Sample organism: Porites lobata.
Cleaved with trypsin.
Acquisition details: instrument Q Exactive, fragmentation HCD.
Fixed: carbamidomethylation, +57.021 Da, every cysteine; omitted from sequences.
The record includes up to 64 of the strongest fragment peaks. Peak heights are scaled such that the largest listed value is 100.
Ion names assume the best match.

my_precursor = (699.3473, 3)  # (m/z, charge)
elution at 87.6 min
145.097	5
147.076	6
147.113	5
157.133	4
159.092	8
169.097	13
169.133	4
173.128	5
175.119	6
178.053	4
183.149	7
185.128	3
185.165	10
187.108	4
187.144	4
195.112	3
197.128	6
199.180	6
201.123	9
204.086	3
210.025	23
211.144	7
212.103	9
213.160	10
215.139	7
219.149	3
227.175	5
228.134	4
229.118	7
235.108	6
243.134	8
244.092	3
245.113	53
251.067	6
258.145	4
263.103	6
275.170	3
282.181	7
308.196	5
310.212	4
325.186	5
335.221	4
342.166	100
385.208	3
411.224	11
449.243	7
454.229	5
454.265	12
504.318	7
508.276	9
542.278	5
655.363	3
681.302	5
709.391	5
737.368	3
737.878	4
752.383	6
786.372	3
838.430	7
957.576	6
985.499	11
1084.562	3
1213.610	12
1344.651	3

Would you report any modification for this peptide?
No, none to report.

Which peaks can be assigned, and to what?
m/z 245.113: y2+ +PE
m/z 342.166: y3+ +P
m/z 752.383: y7+
m/z 213.160: b2+ +LV
m/z 385.208: b4+ +GD
m/z 709.391: b7+ +PNL
m/z 838.430: b8+ +E
m/z 985.499: b9+ +F
m/z 1084.562: b10+ +V
m/z 1213.610: b11+ +E
m/z 1344.651: b12+ +M
m/z 185.165: a2+
m/z 157.133: internal AL-CO
m/z 169.097: internal PA
m/z 185.128: internal AL
m/z 195.112: internal PP
m/z 201.123: internal VE-CO
m/z 212.103: internal PN
m/z 215.139: internal LE-CO
m/z 228.134: internal NL
m/z 229.118: internal VE
m/z 243.134: internal LE
m/z 282.181: internal PAL
m/z 325.186: internal PNL
m/z 411.224: internal PALE
m/z 454.229: internal PNLE
m/z 508.276: internal PALEP

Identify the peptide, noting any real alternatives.
LVGDPNLEFVEMPALEPPE
Probability: 0.99

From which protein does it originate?
GTP-binding nuclear protein (PLOB_00011295, A0ABN8NFA2), residues 177 to 195.

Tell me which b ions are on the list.
b2, b4, b7, b8, b9, b10, b11 and b12.